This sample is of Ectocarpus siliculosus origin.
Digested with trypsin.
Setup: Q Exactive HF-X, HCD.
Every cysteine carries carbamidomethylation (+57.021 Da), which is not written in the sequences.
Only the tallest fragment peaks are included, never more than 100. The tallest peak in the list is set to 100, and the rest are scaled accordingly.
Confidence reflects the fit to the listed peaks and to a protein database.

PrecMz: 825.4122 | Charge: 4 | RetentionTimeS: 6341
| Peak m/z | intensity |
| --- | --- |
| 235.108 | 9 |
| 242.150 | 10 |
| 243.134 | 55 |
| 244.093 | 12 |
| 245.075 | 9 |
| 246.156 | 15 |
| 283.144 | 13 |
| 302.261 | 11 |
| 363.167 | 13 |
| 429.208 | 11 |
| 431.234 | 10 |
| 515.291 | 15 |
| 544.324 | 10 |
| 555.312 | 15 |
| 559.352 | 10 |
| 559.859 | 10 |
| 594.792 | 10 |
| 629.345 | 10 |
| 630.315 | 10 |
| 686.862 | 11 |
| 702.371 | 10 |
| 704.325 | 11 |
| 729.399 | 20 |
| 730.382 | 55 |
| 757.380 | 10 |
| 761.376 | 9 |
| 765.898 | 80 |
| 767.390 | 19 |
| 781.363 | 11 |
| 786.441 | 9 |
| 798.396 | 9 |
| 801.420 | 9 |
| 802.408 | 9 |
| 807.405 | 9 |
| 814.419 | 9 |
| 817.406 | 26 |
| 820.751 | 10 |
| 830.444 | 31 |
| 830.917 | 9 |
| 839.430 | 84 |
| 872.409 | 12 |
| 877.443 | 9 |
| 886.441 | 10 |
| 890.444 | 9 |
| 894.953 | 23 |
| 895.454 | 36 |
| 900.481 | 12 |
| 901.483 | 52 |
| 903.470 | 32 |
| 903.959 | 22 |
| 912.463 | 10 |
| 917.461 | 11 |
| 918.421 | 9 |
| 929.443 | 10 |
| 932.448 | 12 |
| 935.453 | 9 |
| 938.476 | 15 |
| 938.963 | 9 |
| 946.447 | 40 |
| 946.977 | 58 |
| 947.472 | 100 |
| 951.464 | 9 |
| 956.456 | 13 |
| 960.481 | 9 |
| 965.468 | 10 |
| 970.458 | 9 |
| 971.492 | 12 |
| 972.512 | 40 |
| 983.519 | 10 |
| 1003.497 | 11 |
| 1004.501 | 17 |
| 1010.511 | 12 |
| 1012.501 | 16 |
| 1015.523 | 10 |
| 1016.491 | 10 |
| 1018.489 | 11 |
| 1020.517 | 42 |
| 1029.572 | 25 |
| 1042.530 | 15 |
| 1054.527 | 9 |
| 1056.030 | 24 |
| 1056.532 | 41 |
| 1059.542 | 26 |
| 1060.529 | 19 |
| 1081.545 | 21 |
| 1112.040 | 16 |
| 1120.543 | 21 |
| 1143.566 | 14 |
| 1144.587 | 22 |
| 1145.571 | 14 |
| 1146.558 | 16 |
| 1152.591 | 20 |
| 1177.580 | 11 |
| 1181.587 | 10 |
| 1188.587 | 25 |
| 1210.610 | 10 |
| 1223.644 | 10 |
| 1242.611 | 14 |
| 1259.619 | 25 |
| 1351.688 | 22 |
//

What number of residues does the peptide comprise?
A total of 29 residues.

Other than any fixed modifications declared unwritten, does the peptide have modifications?
No modifications to list.

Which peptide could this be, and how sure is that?
LELAQFDELEAFSQFASDLDKATQNQLAR 99%

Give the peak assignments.
246.156 -> y2 +AR, 729.399 -> y6, 830.444 -> y7 +T, 901.483 -> y8 +A, 1029.572 -> y9 +K, 515.291 -> y9^2, 1144.587 -> y10 +D, 629.345 -> y11^2 +L, 686.862 -> y12^2 +D, 730.382 -> y13^2 +S, 765.898 -> y14^2 +A, 839.430 -> y15^2 +F, 903.470 -> y16^2 +Q, 946.977 -> y17^2 +S, 1020.517 -> y18^2 +F, 1056.030 -> y19^2 +A, 1120.543 -> y20^2 +E, 243.134 -> b2 +LE, 555.312 -> b5 +LAQ, 702.371 -> b6 +F, 817.406 -> b7 +D, 946.447 -> b8 +E, 1059.542 -> b9 +L, 1188.587 -> b10 +E, 1259.619 -> b11 +A, 757.380 -> y14-NH3^2, 830.917 -> y15-NH3^2, 894.953 -> y16-NH3^2, 938.476 -> y17-NH3^2, 1112.040 -> y20-NH3^2, 929.443 -> b8-NH3, 1042.530 -> b9-NH3, 1242.611 -> b11-NH3, 235.108 -> int FS, 242.150 -> int QL, 245.075 -> int DE, 363.167 -> int FSQ, 895.454 -> y16-NH3^2 M+1, 947.472 -> y17^2 M+1, 1056.532 -> y19^2 M+1

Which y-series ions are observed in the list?
y2, y6, y7, y8, y9, y10, y11, y12, y13, y14, y15, y16, y17, y18, y19 and y20.

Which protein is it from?
ATP synthase subunit alpha, chloroplastic (atpA, D1J797), residues 383 to 411.

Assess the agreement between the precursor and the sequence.
Taking 825.4111 as the calculated m/z, the error equals +1.3 ppm.

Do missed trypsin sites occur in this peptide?
Total missed: 1 (after K21).